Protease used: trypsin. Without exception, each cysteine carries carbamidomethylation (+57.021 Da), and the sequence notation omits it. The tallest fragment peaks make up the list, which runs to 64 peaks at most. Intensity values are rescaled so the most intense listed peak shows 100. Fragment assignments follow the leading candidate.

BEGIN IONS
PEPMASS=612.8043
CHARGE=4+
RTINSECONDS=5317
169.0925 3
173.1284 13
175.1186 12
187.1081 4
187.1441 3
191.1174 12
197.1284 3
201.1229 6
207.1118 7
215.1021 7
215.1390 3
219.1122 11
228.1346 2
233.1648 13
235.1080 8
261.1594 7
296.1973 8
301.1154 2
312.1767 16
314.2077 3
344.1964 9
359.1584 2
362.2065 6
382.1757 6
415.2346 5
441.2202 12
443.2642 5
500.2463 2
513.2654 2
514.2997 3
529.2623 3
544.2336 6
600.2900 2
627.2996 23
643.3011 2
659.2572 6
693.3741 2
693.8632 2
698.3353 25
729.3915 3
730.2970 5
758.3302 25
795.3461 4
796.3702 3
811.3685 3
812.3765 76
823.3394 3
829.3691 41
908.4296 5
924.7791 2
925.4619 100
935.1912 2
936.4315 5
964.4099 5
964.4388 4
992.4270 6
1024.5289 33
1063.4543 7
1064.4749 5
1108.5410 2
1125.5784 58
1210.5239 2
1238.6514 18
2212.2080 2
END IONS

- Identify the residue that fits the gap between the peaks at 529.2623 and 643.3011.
  Subtraction gives 114.0388, which matches the residue mass of asparagine (N) (114.0429).

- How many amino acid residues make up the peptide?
  Length: 21 residues.

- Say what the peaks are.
  175.1186 = y1, 312.1767 = y2, 441.2202 = y3, 627.2996 = y4, 698.3353 = y5, 812.3765 = y6, 925.4619 = y7, 1024.5289 = y8, 1125.5784 = y9, 1238.6514 = y10, 693.3741 = y11^2+, 215.1021 = b2, 529.2623 = b5, 643.3011 = b6, 758.3302 = b7, 829.3691 = b8, 992.4270 = b9, 1063.4543 = b10, 1210.5239 = b11, 795.3461 = y6-NH3, 908.4296 = y7-NH3, 1108.5410 = y9-NH3, 187.1081 = a2, 964.4388 = a9, 173.1284 = internal TV-CO, 187.1441 = internal LT-CO, 191.1174 = internal AF-CO, 197.1284 = internal LT-H2O, 201.1229 = internal TV, 207.1118 = internal AY-CO, 215.1390 = internal LT, 219.1122 = internal AF, 228.1346 = internal LN, 233.1648 = internal FL-CO, 235.1080 = internal AY, 261.1594 = internal FL, 296.1973 = internal LTV-H2O, 301.1154 = internal AND, 314.2077 = internal LTV, 344.1964 = internal FLT-H2O, 359.1584 = internal DDK, 362.2065 = internal FLT, 382.1757 = internal YAF

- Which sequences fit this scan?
  VDDKANDAYAFLTVLNAWEHR (confidence 99%)

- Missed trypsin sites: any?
  1 in total, after K4.